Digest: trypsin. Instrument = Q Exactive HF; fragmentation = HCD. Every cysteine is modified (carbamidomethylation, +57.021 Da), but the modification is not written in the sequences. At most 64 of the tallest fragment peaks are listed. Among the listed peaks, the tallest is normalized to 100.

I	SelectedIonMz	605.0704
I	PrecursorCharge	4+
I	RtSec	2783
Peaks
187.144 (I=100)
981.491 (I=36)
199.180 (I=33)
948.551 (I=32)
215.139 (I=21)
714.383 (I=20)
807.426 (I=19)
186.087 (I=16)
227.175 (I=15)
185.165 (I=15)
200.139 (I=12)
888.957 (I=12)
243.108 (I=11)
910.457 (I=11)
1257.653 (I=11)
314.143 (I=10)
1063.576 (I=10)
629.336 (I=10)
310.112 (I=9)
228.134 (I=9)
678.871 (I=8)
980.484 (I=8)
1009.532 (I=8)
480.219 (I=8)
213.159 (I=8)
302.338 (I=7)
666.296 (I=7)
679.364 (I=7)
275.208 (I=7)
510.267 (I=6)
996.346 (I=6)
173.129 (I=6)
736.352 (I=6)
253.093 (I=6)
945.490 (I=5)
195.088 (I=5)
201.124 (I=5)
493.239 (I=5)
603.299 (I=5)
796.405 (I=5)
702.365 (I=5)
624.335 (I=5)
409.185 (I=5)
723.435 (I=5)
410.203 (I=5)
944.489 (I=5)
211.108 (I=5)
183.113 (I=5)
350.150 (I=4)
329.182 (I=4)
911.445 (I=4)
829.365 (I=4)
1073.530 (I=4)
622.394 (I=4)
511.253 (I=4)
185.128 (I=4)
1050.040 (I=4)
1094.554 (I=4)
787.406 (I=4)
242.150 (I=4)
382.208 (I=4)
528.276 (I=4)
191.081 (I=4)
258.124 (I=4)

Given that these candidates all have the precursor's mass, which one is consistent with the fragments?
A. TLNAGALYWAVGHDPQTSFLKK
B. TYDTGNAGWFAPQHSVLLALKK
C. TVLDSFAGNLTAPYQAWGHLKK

A; TLNAGALYWAVGHDPQTSFLKK. Count of matched b and y ions: 16 for A, 1 for B and 2 for C.

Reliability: almost certain, 99%
Fragment annotation: a2 (187.144); y8 (948.551); b2 (215.139); y13 2+ (714.383); y14 2+ (807.426); int(NA) (186.087); int(LN-CO) (200.139); y15 2+ (888.957); int(NAG) (243.108); y11 (1257.653); int(NAGA) (314.143); y9 (1063.576); y11 2+ (629.336); int(GHD) (310.112); int(LN) (228.134); y12 2+ (678.871); y18 2+ (1009.532); y2 (275.208); b6-H2O (510.267); int(HD) (253.093); y16 2+ (945.490); int(GH) (195.088); b7-NH3 (624.335); int(VGHD) (409.185); y6 (723.435); int(YW) (350.150); b3 (329.182); y5 (622.394); b6-NH3 (511.253); int(AL) (185.128); b8-NH3 (787.406); int(GAL) (242.150); b4-H2O (382.208); b6 (528.276); int(WA) (258.124)